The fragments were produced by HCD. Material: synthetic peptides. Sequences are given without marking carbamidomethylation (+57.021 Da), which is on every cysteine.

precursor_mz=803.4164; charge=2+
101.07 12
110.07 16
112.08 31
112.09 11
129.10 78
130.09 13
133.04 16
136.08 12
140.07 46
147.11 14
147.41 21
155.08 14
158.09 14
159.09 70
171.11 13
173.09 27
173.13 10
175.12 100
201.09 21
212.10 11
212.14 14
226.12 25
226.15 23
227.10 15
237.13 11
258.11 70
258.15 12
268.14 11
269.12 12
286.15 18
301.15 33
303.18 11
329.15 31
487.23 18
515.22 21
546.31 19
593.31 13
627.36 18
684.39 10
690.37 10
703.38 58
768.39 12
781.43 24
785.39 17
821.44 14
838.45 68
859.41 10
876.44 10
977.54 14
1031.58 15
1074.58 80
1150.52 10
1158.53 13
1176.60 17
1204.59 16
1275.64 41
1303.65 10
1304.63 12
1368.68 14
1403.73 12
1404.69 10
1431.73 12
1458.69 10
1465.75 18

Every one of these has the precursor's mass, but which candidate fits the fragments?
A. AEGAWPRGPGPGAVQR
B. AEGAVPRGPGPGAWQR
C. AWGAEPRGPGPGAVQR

A, sequence AEGAWPRGPGPGAVQR. Matching b and y ions: 16 for A, 8 for B and 12 for C.

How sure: secure
Labelled peaks:
ion	m/z
immonium Q	101.07
immonium R-17	112.09
GP internal	155.08
y1-17	158.09
immonium W	159.09
AV internal	171.11
a2	173.09
y1	175.12
b2	201.09
GPG internal	212.10
PGA internal	226.12
b3	258.11
y2-17	286.15
a4	301.15
y2	303.18
b4	329.15
a5	487.23
b5	515.22
y11(2+)	546.31
y6	627.36
y7	684.39
y14(2+)	703.38
b7	768.39
y8	781.43
y9-17	821.44
y9	838.45
y10-17	977.54
y11-17	1074.58
b13	1204.59
b14	1303.65
a15	1403.73
b15	1431.73